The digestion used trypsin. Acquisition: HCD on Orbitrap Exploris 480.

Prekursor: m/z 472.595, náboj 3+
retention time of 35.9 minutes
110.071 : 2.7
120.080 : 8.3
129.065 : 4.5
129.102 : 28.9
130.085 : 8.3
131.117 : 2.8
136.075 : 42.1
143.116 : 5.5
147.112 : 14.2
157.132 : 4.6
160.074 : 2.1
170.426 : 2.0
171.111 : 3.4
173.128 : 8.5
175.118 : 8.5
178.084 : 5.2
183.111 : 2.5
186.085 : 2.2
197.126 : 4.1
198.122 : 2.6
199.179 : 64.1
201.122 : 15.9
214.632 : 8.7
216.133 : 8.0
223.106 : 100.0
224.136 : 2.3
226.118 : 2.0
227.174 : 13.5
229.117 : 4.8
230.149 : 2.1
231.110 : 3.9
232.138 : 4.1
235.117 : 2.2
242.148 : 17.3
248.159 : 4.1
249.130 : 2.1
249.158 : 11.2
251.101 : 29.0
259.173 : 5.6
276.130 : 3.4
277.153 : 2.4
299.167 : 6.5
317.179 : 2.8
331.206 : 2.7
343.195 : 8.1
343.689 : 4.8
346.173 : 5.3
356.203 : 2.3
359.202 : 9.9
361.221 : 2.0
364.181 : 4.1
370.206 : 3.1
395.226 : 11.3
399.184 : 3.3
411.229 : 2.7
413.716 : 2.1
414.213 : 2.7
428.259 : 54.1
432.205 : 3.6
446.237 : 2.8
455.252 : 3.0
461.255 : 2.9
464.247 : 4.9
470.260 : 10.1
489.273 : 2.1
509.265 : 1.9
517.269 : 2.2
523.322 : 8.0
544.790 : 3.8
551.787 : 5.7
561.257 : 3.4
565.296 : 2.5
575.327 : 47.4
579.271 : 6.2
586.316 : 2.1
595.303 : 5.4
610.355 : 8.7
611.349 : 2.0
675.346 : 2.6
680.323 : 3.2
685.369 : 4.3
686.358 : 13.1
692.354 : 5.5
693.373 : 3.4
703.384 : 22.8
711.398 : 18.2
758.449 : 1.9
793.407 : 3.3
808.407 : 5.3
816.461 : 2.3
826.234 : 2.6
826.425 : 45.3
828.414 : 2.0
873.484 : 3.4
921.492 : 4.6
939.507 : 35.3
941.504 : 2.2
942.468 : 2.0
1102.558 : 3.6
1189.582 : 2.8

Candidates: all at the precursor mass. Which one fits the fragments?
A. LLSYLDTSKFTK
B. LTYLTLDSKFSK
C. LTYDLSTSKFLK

Chosen: A (LLSYLDTSKFTK).

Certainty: secure
Matched peaks: y1 = 147.112, y2 = 248.159, y3 = 395.226, y4 = 523.322, y5 = 610.355, y6 = 711.398, y6 2+ = 356.203, y7 = 826.425, y7 2+ = 413.716, y8 = 939.507, y8 2+ = 470.260, y9 2+ = 551.787, y10 2+ = 595.303, b2 = 227.174, y1-H2O = 129.102, y1-NH3 = 130.085, y2-H2O = 230.149, y7-H2O = 808.407, y8-H2O = 921.492, y8-H2O 2+ = 461.255, a2 = 199.179, TSK-H2O internal = 299.167, TSK internal = 317.179, DTSK internal = 432.205, TSKF internal = 464.247, immonium F = 120.080, immonium Y = 136.075